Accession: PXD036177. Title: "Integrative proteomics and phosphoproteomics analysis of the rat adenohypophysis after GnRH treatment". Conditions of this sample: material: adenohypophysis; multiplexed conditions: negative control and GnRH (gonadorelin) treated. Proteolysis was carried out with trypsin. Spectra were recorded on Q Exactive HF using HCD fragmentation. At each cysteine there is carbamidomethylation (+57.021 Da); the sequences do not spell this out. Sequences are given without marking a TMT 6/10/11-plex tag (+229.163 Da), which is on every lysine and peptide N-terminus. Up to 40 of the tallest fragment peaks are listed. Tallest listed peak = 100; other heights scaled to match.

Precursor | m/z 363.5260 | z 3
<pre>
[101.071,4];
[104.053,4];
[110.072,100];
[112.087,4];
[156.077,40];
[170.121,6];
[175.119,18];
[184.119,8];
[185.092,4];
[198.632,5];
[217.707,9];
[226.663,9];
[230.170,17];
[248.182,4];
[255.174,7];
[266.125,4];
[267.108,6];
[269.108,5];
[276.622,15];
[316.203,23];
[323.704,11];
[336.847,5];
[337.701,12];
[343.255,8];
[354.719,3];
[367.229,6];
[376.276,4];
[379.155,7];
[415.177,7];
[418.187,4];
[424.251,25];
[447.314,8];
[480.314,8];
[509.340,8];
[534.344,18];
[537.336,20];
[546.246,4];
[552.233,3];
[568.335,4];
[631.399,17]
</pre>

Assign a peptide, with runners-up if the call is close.
HGIHMQH (confidence 0.95)

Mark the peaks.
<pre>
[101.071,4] immonium Q;
[104.053,4] immonium M;
[110.072,100] immonium H;
[112.087,4] none;
[156.077,40] y(1)+;
[170.121,6] none;
[175.119,18] none;
[184.119,8] b(1)++;
[185.092,4] none;
[198.632,5] none;
[217.707,9] none;
[226.663,9] none;
[230.170,17] cleaved tag;
[248.182,4] none;
[255.174,7] none;
[266.125,4] y(2)-H2O+;
[267.108,6] y(2)-NH3+;
[269.108,5] internal HM;
[276.622,15] y(4)++;
[316.203,23] none;
[323.704,11] none;
[336.847,5] none;
[337.701,12] b(4)++;
[343.255,8] none;
[354.719,3] none;
[367.229,6] b(1)+;
[376.276,4] none;
[379.155,7] none;
[415.177,7] y(3)+;
[418.187,4] none;
[424.251,25] b(2)+;
[447.314,8] none;
[480.314,8] none;
[509.340,8] a(3)+;
[534.344,18] none;
[537.336,20] b(3)+;
[546.246,4] none;
[552.233,3] y(4)+;
[568.335,4] none;
[631.399,17] none
</pre>